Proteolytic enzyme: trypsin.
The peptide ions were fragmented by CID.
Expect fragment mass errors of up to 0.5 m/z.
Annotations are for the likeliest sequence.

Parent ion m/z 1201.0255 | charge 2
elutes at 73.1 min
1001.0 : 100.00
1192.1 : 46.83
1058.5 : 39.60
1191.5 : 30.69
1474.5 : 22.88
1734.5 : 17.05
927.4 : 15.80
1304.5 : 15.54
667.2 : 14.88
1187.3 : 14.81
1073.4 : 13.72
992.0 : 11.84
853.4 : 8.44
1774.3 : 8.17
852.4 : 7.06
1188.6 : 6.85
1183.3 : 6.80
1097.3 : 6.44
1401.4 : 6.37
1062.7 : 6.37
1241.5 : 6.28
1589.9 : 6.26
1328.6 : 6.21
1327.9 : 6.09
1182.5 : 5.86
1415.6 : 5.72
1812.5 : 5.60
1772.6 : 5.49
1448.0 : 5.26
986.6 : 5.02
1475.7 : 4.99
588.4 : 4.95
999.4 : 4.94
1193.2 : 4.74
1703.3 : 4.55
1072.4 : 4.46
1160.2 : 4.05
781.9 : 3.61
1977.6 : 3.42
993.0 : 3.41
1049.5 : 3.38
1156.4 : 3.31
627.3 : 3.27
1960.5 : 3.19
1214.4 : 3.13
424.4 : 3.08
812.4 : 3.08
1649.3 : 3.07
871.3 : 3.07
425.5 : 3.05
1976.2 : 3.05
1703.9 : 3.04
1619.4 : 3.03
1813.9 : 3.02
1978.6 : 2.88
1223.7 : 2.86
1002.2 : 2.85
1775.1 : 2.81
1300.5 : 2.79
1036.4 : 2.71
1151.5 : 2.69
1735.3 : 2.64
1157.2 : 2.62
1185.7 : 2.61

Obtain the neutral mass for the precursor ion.
Applying (m/z − 1.00728) × 2 yields 2400.036 Da.

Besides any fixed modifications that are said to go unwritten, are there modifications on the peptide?
No modifications to list.

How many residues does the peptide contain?
Its length is 22 residues.

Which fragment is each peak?
| m/z | ion |
|---|---|
| 424.4 | y3 |
| 627.3 | b5 |
| 667.2 | y5 |
| 812.4 | b7 |
| 852.4 | y16^2+ |
| 927.4 | b8 |
| 986.6 | y8 |
| 992.0 | y19-H2O^2+ |
| 1001.0 | y19^2+ |
| 1058.5 | y20^2+ |
| 1073.4 | y9 |
| 1097.3 | b10 |
| 1151.5 | y21^2+ |
| 1192.1 | prec-H2O^2+ |
| 1241.5 | b12 |
| 1300.5 | a13 |
| 1304.5 | y12 |
| 1328.6 | b13 |
| 1415.6 | b14 |
| 1474.5 | y14 |
| 1475.7 | y14 13C |
| 1734.5 | b17 |
| 1977.6 | b19 |
| 1978.6 | b19 13C |

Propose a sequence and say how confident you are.
VWDPEANDGLGSSSGFDGWYNK - 99%

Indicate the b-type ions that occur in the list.
b5, b7, b8, b10, b12, b13, b14, b17 and b19.

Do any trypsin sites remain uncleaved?
Missed sites: 0.

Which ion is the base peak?
Ion y19^2+ is the peak at m/z 1001.0: the last 19 residues (PEANDGLGSSSGFDGWYNK), charge 2+.

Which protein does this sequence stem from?
Oligopeptide transport system substrate-binding protein (SAMN02745229_00303, A0A1M5QH46, Butyrivibrio fibrisolvens), residues 598 to 619.